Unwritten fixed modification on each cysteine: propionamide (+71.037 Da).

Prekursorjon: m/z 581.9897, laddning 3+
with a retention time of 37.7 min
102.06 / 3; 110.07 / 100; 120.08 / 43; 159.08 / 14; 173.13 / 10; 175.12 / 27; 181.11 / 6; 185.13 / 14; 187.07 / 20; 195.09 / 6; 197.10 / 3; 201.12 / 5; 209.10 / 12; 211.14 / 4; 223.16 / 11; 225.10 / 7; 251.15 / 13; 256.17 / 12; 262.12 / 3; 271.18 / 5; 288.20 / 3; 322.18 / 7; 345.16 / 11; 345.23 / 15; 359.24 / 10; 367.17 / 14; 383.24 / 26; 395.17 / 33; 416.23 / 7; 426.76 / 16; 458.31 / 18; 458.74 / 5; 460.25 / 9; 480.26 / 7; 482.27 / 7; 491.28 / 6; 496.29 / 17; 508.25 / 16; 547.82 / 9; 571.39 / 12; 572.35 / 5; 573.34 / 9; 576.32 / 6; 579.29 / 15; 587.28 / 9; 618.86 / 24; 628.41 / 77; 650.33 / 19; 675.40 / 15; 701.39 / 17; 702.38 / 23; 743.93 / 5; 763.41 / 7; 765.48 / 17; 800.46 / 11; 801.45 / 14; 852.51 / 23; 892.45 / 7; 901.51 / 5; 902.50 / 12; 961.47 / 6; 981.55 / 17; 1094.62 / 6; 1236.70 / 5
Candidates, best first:
1. DAAHLAALESHGLVALR - high, 99%
Formula: C76H126N24O23 | Precursor error: +2.6 ppm | Intensity explained: 77% | Bond coverage: 15 of 16 | Precursor neutral mass: 1742.947 Da
What each peak is: 102.06: E immonium, 110.07: H immonium, 159.08: a2, 175.12: y1, 181.11: internal-AH-CO, 185.13: internal-LA, 187.07: b2, 195.09: internal-HG, 197.10: internal-SH-CO, 209.10: internal-AH, 223.16: internal-HL-CO, 225.10: internal-SH, 251.15: internal-HL, 256.17: internal-LAA, 271.18: y2-NH3, 288.20: y2, 322.18: internal-AHL, 359.24: y3, 367.17: a4, 383.24: y7²⁺, 395.17: b4, 426.76: y8²⁺, 458.31: y4, 480.26: a5, 482.27: y9-H2O²⁺, 491.28: y9²⁺, 496.29: y14³⁺, 508.25: b5, 547.82: y10²⁺, 571.39: y5, 576.32: parent-NH3³⁺, 579.29: b6, 587.28: b12²⁺, 618.86: y12²⁺, 628.41: y6, 650.33: b7, 675.40: y13²⁺, 743.93: y14²⁺, 763.41: b8, 765.48: y7, 852.51: y8, 892.45: b9, 961.47: b10-H2O, 981.55: y9, 1094.62: y10, 1236.70: y12
Probable co-eluting peptide: GGFTVELNGIR, charge 2, m/z 581.82; its peaks: 262.12: b3, 345.23: y3, 572.35: y5, 701.39: y6, 800.46: y7, 901.51: y8

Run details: The protein sample was treated with trypsin for digestion. The mass spectrometer used for acquisition was Q Exactive.